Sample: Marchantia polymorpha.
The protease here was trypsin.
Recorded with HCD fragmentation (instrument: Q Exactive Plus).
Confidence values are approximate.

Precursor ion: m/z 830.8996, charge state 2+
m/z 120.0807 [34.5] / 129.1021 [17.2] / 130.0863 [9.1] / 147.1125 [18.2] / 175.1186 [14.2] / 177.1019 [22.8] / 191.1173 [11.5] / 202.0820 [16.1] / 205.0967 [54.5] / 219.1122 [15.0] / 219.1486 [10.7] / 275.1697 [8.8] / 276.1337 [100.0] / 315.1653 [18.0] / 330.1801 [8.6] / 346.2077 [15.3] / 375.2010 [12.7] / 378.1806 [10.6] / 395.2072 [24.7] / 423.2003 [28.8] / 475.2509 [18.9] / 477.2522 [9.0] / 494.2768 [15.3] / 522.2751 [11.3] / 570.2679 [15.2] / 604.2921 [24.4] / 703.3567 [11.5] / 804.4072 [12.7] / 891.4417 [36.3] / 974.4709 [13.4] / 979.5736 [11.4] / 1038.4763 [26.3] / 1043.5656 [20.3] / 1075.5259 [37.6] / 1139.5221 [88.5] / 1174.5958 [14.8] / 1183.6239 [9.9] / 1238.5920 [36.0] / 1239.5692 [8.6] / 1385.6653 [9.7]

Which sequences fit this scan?
GFAFVTM[Oxidation]STVEEAQK
Certainty: 0.99
Next best: nothing close

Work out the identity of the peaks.
imm F 120.0807
y1-H2O 129.1021
y1-NH3 130.0863
y1 147.1125
a2 177.1019
int(FA-CO) 191.1173
b2 205.0967
int(FA) 219.1122
y2 275.1697
b3 276.1337
y3 346.2077
a4 395.2072
b4 423.2003
y4 475.2509
a5 494.2768
b5 522.2751
y10++ 570.2679
y5 604.2921
y6 703.3567
y7 804.4072
y8 891.4417
y9-CH4SO 974.4709
y9 1038.4763
y10-CH4SO 1075.5259
y10 1139.5221
y11-CH4SO 1174.5958
y11 1238.5920
y12 1385.6653

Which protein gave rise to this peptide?
RRM domain-containing protein (Mp_3g24820, A0AAF6B4H0), residues 127 to 141.

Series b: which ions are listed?
b2, b3, b4 and b5.

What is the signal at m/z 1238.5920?
m/z 1238.5920: y11, the last 11 residues (VTMSTVEEAQK), charge 1+.